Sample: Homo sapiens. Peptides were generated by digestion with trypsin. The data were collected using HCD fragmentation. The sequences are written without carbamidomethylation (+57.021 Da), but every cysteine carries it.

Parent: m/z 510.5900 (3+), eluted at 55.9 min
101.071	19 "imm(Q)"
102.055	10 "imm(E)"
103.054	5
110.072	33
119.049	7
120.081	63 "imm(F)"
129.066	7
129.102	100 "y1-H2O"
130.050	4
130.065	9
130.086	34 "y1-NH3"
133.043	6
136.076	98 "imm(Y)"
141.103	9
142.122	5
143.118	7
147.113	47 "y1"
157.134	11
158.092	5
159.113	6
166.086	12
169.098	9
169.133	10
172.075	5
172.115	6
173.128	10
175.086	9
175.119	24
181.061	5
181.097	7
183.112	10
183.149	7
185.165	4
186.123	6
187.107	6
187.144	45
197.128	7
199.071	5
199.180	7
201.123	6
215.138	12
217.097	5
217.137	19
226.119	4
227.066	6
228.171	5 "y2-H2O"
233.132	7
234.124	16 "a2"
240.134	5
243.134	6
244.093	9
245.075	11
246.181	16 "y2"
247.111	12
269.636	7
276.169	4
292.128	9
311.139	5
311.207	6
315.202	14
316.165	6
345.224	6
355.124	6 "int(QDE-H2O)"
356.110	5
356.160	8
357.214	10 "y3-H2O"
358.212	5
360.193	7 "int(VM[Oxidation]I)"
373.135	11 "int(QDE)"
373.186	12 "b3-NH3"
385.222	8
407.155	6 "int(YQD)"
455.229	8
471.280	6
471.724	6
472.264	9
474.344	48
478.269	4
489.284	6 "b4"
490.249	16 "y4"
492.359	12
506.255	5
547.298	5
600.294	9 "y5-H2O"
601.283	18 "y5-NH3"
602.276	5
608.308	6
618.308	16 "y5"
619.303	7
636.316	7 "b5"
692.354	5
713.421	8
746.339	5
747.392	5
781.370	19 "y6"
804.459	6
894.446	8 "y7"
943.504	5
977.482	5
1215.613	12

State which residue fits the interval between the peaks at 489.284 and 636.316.
For a gap of 147.032, the match is methionine (M) with oxidation, with residue mass 147.035.

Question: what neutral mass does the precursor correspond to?
Result 1528.748 Da; calc: (m/z − 1.00728) × 3.

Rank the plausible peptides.
NFKVM[Oxidation]IYQDEVK (very likely)

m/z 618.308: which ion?
You are looking at y5 at m/z 618.308, which corresponds to the last 5 residues (QDEVK), charge 1+.